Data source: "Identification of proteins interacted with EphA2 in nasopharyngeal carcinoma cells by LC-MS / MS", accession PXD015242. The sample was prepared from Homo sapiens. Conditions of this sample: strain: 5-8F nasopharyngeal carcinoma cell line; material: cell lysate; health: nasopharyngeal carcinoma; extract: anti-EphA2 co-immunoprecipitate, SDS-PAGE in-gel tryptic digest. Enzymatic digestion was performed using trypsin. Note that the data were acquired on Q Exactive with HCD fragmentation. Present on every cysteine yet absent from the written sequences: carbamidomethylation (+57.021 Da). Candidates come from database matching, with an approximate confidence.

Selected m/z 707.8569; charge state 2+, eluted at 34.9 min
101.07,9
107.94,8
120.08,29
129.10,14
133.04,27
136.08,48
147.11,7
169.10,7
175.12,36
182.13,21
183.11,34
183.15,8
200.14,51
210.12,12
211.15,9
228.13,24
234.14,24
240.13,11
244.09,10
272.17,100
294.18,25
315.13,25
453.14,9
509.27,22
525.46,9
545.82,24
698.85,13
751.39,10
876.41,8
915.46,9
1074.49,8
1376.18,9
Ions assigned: {"a1+": 101.07, "F immonium": 120.08, "y1-H2O+": 129.10, "C(cam) immonium": 133.04, "Y immonium": 136.08, "y1+": 147.11, "a2+": 200.14, "b2-H2O+": 210.12, "b2+": 228.13, "y2+": 234.14, "CYE internal": 453.14, "y4+": 509.27, "p-H2O++": 698.85, "y6+": 751.39, "y8+": 1074.49}
First choice: QVLCYELFQSK
Confidence: almost certain
Runners-up: none
PTMs: only the fixed ones
Chemical formula: C64H99N15O19S
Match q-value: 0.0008
Protein: Serine/threonine-protein kinase MRCK alpha (CDC42BPA, Q5VT25)
Protein positions: 1337-1347
Species: Homo sapiens